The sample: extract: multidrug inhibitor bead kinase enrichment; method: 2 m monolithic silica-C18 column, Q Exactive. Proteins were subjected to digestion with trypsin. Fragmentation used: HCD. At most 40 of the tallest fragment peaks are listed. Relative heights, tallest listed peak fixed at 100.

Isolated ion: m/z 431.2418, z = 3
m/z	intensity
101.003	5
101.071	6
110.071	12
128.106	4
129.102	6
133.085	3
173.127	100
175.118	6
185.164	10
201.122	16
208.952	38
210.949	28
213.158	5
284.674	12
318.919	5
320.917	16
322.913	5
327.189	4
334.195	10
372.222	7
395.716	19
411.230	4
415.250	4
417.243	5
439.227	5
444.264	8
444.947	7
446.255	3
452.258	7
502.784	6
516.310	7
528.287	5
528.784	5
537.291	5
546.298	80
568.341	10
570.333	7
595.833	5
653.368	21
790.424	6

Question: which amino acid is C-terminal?
Arginine (R)

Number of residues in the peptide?
11 amino acid residues.

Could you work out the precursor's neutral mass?
From (m/z − 1.00728) × 3 we get 1290.704 Da.

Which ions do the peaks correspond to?
imm H	110.071
a2	173.127
y1	175.118
internal VL-CO	185.164
b2	201.122
internal VL	213.158
y5²⁺	327.189
y6²⁺	395.716
y3	417.243
internal STLH	439.227
y7²⁺	452.258
y8²⁺	502.784
y4	516.310
y9-H2O²⁺	537.291
y9²⁺	546.298
y10²⁺	595.833
y5	653.368
y6	790.424

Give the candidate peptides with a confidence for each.
TVSTLHHVLQ[+0.9840]R
Estimated probability: 99%

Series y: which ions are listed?
y1, y3, y4, y5, y6, y7, y8, y9 and y10.

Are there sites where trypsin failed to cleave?
None were missed.